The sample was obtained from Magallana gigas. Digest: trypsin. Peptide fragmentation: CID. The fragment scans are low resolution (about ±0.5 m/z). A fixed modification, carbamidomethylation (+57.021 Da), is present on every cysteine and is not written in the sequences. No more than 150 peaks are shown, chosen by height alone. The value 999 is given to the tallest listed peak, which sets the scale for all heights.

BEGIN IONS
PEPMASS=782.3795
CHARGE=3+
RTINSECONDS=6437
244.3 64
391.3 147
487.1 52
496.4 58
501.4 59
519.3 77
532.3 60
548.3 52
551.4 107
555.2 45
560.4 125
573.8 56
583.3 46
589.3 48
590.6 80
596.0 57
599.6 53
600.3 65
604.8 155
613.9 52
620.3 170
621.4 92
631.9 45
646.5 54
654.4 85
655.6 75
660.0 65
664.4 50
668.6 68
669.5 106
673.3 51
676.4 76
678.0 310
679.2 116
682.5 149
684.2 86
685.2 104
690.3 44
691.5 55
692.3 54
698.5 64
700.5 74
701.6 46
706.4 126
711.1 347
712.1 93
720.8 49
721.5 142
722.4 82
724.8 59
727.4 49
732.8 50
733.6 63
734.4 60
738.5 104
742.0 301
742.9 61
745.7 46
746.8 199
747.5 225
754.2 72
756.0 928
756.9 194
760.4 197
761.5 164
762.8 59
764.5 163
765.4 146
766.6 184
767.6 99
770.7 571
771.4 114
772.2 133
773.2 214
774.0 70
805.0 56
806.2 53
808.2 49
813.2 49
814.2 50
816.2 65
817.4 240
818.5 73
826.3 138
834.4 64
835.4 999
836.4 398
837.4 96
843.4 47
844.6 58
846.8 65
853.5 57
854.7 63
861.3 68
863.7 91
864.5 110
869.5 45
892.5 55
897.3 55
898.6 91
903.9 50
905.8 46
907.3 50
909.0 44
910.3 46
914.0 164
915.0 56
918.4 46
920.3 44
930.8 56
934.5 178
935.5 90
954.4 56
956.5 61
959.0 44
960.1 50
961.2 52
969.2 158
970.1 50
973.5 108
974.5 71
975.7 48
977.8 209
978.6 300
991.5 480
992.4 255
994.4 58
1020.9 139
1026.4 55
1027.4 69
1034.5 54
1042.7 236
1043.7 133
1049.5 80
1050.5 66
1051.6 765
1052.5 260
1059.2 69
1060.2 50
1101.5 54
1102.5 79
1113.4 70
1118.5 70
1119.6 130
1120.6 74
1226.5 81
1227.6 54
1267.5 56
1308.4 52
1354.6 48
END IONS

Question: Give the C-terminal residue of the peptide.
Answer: Lysine [K].

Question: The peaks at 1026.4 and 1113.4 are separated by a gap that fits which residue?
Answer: gap=87.0; residue=serine (S); residue mass=87.0

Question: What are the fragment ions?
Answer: 391.3 y3+, 519.3 y4+, 620.3 y5+, 721.5 y6+, 835.4 y8+, 934.5 y9+, 991.5 y10+, 1119.6 y11+, 560.4 y11++, 532.3 b5+, 679.2 b6+, 826.3 b7+, 897.3 b8+, 1026.4 b9+, 1113.4 b10+, 1226.5 b11+, 1354.6 b12+, 678.0 b12++, 706.4 b13++, 756.0 b14++, 863.7 b17++, 914.0 b18++, 977.8 b19++, 817.4 y8-H2O+, 973.5 y10-H2O+, 604.8 b11-H2O++, 746.8 b14-H2O++, 760.4 y15++ or y7-H2O+, 1042.7 b20-H2O++ or y20-H2O++, 1051.6 y20++ or b20++, 621.4 y5+ M+1, 722.4 y6+ M+1, 818.5 y8-H2O+ M+1, 836.4 y8+ M+1, 935.5 y9+ M+1, 992.4 y10+ M+1, 1120.6 y11+ M+1, 1227.6 b11+ M+1

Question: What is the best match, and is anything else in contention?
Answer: DKCGAFFAESIQGVGGTTQFPK
Confidence: 0.99
Next best: none